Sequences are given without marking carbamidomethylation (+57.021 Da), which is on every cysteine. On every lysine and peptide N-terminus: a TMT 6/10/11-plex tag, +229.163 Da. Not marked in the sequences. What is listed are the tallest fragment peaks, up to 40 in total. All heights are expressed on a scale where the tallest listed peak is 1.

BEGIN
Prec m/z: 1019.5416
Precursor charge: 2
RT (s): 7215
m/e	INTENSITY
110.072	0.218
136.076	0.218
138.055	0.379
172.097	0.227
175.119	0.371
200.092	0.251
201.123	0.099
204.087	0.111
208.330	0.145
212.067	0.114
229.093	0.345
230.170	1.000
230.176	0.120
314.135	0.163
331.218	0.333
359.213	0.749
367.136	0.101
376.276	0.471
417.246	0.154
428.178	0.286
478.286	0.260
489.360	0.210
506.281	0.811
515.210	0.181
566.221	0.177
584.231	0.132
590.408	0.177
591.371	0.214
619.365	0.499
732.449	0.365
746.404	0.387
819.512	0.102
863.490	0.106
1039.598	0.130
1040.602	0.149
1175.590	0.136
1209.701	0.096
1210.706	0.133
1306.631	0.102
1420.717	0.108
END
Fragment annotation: 175.119 y1, 201.123 internal TV, 230.170 tag ion, 331.218 a1, 359.213 b1, 417.246 y3, 478.286 a2, 506.281 b2, 591.371 a3, 619.365 b3, 732.449 b4, 746.404 y6, 863.490 b5, 1175.590 y11, 1306.631 y12
Leading candidate: EFILMGGTVDTVELER [0.99]
Elemental formula: C87[13C]4H149N20[15N]O29S | Intensity explained: 54% | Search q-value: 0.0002 | Protein's organism: Homo sapiens | Measured neutral mass: 2037.069 Da | Order taken from the database: G6-D10, T11-E13, L14-E15

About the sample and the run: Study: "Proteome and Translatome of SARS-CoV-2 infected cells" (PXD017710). Taxonomy: Homo sapiens. Sample conditions: run type: fraction series; material: cells; fraction: 4. Protease for the digest: trypsin. Acquisition: HCD on Q Exactive HF.